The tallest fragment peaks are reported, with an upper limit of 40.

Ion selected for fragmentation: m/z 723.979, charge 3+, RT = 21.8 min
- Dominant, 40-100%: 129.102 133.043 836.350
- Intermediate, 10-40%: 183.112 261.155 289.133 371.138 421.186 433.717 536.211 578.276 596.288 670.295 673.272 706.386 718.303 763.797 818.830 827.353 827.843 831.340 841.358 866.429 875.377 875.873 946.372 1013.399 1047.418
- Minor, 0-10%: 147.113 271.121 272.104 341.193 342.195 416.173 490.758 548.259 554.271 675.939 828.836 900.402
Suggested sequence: (-17.03)-QVC(+57.02)KPRNPC(+57.02)TDGTHDC(+57.02)NK, probability 99%
PTMs: cyclisation to pyroglutamate on the N-terminus, carbamidomethylation on C3, carbamidomethylation on C9 and carbamidomethylation on C16
Molecular formula: C85H136N30O31S3
Calculated monoisotopic mass: 2168.9150 Da
Cleavages seen: 12 of 17
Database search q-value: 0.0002
Source protein: Thrombospondin-1 (THBS1, P07996)
Species: Homo sapiens
Order not fixed by the main ion series: Q1-C3, R6-N7, P8-C9, G12-T13
Peak identities: 129.102 is y1-H2O; 133.043 is immonium C(cam); 147.113 is y1; 183.112 is a2; 261.155 is y2; 289.133 is int. C(+57.02)K; 371.138 is b3; 416.173 is y7++; 421.186 is y3; 433.717 is b7++; 536.211 is y4; 578.276 is b5-H2O; 596.288 is b5; 670.295 is b11++; 673.272 is y5; 718.303 is prec-NH3+++; 827.353 is y14-H2O++; 827.843 is y14-NH3++; 831.340 is y7; 836.350 is y14++; 866.429 is b7; 875.377 is b15++; 875.873 is b15++ iso1; 900.402 is y15++; 946.372 is y8; 1047.418 is y9

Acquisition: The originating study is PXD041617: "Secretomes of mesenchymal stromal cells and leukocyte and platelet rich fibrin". The analysed material came from Homo sapiens. Sample details: material: L-PRF conditioned medium; extract: conditioned medium, 3 kDa ultrafiltration. Proteolysis: trypsin. Spectra were acquired by HCD fragmentation; the instrument was LTQ Orbitrap Elite.